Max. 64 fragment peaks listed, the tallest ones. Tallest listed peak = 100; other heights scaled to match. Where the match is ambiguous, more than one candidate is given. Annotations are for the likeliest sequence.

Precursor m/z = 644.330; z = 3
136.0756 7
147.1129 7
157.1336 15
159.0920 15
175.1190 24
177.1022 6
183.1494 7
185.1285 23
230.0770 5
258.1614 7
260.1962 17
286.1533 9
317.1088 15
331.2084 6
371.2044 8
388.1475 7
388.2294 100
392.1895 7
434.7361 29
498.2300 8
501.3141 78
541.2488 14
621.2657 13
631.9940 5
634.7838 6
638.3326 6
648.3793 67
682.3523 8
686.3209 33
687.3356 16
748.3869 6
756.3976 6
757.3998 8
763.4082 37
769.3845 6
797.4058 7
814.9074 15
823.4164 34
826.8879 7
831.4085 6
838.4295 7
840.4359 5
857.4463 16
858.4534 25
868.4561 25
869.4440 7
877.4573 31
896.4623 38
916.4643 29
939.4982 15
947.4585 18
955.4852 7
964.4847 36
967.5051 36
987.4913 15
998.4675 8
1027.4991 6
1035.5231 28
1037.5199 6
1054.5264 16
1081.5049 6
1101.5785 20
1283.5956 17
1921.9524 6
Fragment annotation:
175.1190  y1
331.2084  y3
388.2294  y4
501.3141  y5
648.3793  y6
763.4082  y7
877.4573  y8
964.4847  y9
1035.5231  y10
823.4164  y15^2
916.4643  y16^2
286.1533  b2
686.3209  b5
392.1895  b6^2
896.4623  b7
967.5051  b8
1054.5264  b9
1283.5956  b11
371.2044  y4-17
947.4585  y9-17
757.3998  y14-17^2
814.9074  y15-17^2
1037.5199  b9-17
258.1614  a2
939.4982  a8
638.3326  parent-18^3
157.1336  int. LA-28
185.1285  int. LA
230.0770  int. ND
317.1088  int. SND
388.1475  int. ASND
498.2300  int. DREP
159.0920  imm(W)
Peptide call: VWDREPLASNDFLGGVR [high]
Cleavages seen: 13 of 16 | Protein: Synaptotagmin-like protein 4 (SYTL4, Q96C24) | Residues: 601-617 | Protein's organism: Homo sapiens | Order taken from the database: D3-E5, G15-V16

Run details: Organism of origin: Homo sapiens. Conditions of this sample: material: peripheral blood mononuclear cell nuclear extract; treatment: none (nuclear proteome); extract: nuclear extract, FASP digest; method: label-free, SAX fractionation; fraction: SAX pH 8. Fragmentation | HCD.